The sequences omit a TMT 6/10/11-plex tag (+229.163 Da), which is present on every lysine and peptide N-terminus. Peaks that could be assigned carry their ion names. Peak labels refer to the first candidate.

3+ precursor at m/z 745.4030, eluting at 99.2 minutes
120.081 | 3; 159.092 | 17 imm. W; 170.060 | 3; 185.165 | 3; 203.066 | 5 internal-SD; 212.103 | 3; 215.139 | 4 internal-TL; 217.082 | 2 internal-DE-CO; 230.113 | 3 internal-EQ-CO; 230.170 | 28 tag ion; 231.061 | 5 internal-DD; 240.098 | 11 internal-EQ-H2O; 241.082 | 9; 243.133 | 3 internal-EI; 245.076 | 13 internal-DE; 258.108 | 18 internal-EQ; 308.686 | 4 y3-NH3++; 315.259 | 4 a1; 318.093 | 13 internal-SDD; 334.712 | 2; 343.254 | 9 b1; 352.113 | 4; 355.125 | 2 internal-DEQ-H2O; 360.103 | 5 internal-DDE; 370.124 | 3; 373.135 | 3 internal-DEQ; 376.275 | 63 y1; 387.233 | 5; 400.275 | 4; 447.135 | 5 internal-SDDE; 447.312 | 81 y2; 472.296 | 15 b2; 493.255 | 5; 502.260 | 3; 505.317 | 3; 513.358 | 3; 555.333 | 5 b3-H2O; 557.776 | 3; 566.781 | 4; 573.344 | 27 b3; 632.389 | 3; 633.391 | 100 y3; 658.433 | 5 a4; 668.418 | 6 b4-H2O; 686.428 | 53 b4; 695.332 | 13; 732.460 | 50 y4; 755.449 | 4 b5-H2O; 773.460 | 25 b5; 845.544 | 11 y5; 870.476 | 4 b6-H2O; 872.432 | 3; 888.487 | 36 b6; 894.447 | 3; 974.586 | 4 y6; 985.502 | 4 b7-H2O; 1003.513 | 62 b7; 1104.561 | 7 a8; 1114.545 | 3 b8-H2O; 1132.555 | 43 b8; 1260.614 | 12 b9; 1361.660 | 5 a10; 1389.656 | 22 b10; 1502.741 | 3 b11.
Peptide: IETLSDDEQEIVWAK - confident, 99%
PTMs: only the fixed ones
Chemical formula: C94[13C]8H162N20[15N]2O33
Error: -0.5 ppm
Explained intensity: 91%
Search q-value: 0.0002

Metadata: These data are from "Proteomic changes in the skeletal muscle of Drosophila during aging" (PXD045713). The sample comes from Drosophila melanogaster. Experimental condition: run type: fraction series; strain: w1118; material: thorax (skeletal muscle), male; mixed conditions: age 1 week and 8 weeks; fraction: 10. Enzyme: trypsin. Measured on Orbitrap Fusion (HCD).